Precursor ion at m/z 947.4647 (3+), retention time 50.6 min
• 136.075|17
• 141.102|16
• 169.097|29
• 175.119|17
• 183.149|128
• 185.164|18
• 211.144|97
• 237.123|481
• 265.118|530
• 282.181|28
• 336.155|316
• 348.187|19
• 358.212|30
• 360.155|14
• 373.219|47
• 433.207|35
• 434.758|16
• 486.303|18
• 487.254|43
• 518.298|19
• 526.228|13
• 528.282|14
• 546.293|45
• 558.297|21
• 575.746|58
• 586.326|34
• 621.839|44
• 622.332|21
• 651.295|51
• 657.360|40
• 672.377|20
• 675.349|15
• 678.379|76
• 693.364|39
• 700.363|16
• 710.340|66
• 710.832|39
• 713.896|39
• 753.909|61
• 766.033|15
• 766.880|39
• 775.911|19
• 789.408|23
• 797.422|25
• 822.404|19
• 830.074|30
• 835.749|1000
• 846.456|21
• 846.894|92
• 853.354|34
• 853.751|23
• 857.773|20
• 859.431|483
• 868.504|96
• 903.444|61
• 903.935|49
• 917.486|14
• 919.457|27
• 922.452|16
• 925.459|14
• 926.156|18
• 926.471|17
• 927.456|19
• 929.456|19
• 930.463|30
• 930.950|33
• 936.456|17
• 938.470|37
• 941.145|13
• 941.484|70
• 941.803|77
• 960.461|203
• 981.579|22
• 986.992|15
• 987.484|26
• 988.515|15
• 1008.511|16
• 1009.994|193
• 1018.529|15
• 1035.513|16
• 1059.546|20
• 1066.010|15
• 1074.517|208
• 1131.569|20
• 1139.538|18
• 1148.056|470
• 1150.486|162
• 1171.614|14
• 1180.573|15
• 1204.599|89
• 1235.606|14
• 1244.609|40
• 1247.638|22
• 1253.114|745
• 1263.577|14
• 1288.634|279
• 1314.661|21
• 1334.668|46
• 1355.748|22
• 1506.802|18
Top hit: TYAPIFEVNLC[+57.0215]LRIPAESDSSENSK (confidence 99%)
PTMs: carbamidomethylation on C11 | Precursor mass error: +0.9 ppm | Backbone bonds with an ion: 16 of 24 | Neutral mass: 2839.372 Da
Explained peaks:
  348.187 y3
  651.295 y6
  853.354 y8
  1150.486 y11
  575.746 y11(2+)
  1263.577 y12
  710.340 y13(2+)
  766.880 y14(2+)
  846.894 y15(2+)
  903.444 y16(2+)
  960.461 y17(2+)
  1009.994 y18(2+)
  1074.517 y19(2+)
  1148.056 y20(2+)
  1204.599 y21(2+)
  1253.114 y22(2+)
  835.749 y22(3+)
  1288.634 y23(2+)
  859.431 y23(3+)
  265.118 b2
  336.155 b3
  433.207 b4
  546.293 b5
  693.364 b6
  822.404 b7
  1035.513 b9
  789.408 b13(2+)
  1066.010 y19-NH3(2+)
  1139.538 y20-NH3(2+)
  1244.609 y22-NH3(2+)
  528.282 b5-H2O
  675.349 b6-H2O
  1131.569 b10-NH3
  237.123 a2
  518.298 a5
  141.102 internal AP-CO
  169.097 internal AP
  183.149 internal PI-CO
  211.144 internal PI
  282.181 internal API
  358.212 internal PIF
  487.254 internal PIFE
  586.326 internal PIFEV
  700.363 internal PIFEVN
  136.075 immonium Y
Probably co-isolated: VITWGRGFAC[+57.0215]VSPGENQLPVWLPTR (3+, m/z 947.49): y1 175.119, y3 373.219, y4 486.303, y7 868.504, b11 1247.638, b12 1334.668, y13 1506.802

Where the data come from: Recorded for this sample: run type: standard. MS/MS fragmentation: HCD. The peptides are synthetic standards.